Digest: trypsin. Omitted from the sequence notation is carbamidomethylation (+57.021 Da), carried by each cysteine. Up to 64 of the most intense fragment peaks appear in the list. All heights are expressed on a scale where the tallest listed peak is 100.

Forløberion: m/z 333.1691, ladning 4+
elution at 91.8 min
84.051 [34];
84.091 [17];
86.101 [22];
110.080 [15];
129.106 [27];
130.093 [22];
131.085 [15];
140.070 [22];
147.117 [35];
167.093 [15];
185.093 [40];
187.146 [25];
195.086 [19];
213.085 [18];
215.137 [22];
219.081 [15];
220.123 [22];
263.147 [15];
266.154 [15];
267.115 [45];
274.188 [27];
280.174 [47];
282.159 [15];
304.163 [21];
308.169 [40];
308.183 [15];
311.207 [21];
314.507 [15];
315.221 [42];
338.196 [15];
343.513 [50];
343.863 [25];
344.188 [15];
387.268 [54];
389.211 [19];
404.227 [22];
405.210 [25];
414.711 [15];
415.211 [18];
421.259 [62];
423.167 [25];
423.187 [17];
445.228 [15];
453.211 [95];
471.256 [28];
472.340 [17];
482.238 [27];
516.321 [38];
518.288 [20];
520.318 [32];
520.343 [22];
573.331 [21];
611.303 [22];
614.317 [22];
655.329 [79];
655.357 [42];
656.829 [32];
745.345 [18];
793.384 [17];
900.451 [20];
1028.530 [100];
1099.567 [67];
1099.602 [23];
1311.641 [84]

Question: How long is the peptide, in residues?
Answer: The peptide has 11 residues.

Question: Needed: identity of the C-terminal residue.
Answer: Lysine, K.

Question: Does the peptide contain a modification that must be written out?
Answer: None to report.

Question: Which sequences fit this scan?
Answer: ETASLRQEMHK
Match confidence: 0.95

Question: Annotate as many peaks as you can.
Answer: y8+ (1028.530); y9+ (1099.567); y8+++ (343.513); y7++ (471.256); b2-H2O+ (213.085); y3+ (415.211); y6++ (414.711); y7+++ (314.507)

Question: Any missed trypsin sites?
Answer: 1: after R6.